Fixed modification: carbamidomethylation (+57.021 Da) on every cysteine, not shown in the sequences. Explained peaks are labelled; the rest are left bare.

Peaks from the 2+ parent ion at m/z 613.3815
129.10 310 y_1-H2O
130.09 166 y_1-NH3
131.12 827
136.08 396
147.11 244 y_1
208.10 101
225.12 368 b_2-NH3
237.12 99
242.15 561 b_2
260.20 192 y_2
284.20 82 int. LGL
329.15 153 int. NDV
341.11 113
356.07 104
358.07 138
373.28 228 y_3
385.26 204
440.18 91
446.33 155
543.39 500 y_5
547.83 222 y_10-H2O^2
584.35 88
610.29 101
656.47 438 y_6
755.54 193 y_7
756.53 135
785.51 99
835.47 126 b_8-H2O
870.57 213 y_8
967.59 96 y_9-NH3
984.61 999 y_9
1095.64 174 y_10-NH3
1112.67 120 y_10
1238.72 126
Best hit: LQNDVLGLLLK
Chance of being right: 99%
Elemental formula: C56H100N14O16; Monoisotopic mass: 1224.7442 Da; Mass error: +3.5 ppm; Order not shown by the fragments: G7-L8

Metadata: Conditions of this sample: organism: Plasmodium falciparum; strain: NF54; extract: streptavidin pull-down of biotinylated proteins; method: nanoLC-MS/MS Orbitrap Exploris 480 DDA positive mode. Enzymatic digestion was performed using trypsin. Fragmentation mode: HCD.